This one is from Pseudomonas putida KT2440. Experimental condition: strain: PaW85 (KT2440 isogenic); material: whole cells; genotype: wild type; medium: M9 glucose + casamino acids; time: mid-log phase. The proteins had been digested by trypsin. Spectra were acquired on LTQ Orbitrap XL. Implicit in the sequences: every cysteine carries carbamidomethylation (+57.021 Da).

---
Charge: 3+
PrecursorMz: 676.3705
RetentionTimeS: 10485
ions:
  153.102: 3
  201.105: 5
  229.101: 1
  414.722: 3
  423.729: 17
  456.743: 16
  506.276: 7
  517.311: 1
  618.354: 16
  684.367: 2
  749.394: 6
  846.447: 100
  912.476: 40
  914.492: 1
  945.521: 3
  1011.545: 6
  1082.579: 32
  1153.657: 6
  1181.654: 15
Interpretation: ALREDVLDVAVPMTATVAR, probable
Mods: none
Chemical formula: C87H151N25O28S
Monoisotopic mass: 2026.0881 Da
Intensity explained: 98%
Backbone bonds with an ion: 8 of 18
From protein: Flagellar motor switch protein FliM (fliM, Q88EU5)
Location: 247-265
Fragment matches: 517.311: y5 | 618.354: y6 | 749.394: y7 | 846.447: y8 | 423.729: y8++ | 945.521: y9 | 684.367: b6 | 912.476: b8 | 456.743: b8++ | 1011.545: b9 | 506.276: b9++ | 1082.579: b10 | 1181.654: b11 | 414.722: y8-H2O++ | 1153.657: a11 | 201.105: internal PM-CO | 229.101: internal PM